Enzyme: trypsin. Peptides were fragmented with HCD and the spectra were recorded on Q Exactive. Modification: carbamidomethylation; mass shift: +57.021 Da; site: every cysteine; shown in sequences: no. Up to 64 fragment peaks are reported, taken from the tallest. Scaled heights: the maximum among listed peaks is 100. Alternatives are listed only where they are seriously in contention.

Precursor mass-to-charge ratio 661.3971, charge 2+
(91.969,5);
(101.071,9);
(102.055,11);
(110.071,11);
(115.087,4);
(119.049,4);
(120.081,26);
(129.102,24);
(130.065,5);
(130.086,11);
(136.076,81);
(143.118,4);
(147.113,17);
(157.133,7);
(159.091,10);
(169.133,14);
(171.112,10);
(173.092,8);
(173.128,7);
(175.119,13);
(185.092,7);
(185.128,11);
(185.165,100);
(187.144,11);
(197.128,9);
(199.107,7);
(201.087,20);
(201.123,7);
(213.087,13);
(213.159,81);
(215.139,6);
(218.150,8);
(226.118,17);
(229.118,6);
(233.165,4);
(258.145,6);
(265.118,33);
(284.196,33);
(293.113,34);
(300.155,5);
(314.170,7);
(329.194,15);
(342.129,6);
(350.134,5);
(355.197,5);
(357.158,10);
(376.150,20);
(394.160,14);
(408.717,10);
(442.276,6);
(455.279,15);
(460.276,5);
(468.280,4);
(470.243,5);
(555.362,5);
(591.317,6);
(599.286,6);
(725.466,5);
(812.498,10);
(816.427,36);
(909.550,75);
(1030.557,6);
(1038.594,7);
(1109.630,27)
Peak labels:
175.119 → y_1 +R
329.194 → y_3 +GP
442.276 → y_4 +I
555.362 → y_5 +L
725.466 → y_7 +GL
812.498 → y_8 +S
909.550 → y_9 +P
455.279 → y_9^2
1038.594 → y_10 +E
1109.630 → y_11 +A
213.159 → b_2 +VI
284.196 → b_3 +A
185.165 → a_2
258.145 → internal SGL
314.170 → internal IAE
355.197 → internal PSGL
468.280 → internal PSGLL
102.055 → imm E
Interpretation: VIAEPSGLLIGPR
Certainty: very strong, 99%
Calculated monoisotopic mass: 1320.7765 Da
Precursor mass error: +2.4 ppm
Intensity explained: 42%
Backbone bonds with an ion: 9 of 12
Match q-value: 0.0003
Observed mass: 1320.780 Da